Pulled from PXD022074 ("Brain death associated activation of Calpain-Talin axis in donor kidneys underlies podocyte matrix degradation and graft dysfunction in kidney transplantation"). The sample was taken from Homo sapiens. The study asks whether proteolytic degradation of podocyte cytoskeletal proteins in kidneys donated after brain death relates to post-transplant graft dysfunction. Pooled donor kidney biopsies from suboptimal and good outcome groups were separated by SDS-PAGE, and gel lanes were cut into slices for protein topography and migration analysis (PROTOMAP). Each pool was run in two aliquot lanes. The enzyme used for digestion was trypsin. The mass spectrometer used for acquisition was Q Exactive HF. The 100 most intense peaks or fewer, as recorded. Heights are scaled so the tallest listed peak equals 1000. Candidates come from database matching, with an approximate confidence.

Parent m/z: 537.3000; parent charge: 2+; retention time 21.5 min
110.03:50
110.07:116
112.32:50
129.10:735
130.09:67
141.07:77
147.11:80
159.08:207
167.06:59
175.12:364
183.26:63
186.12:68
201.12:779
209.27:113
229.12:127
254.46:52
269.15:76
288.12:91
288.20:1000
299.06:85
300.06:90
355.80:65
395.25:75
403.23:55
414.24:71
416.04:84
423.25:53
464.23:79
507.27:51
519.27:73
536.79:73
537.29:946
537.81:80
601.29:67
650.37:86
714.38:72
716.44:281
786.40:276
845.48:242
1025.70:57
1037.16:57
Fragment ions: 175.12 -> y1+, 186.12 -> int GK, 201.12 -> a2+, 229.12 -> b2+, 288.20 -> y2+, 403.23 -> y3+, 414.24 -> y7-H2O++, 423.25 -> y7++, 716.44 -> y6+, 786.40 -> b7+, 845.48 -> y7+
Proposed peptides: {"DIEGKKDIR": 0.98}
Modifications: none
Chemical formula: C45H80N14O16
Calculated monoisotopic mass: 1072.5877 Da
Explained intensity: 46%
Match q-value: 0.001
Species: Homo sapiens
Observed mass: 1072.585 Da
Order taken from the database: D1-I2, G4-K6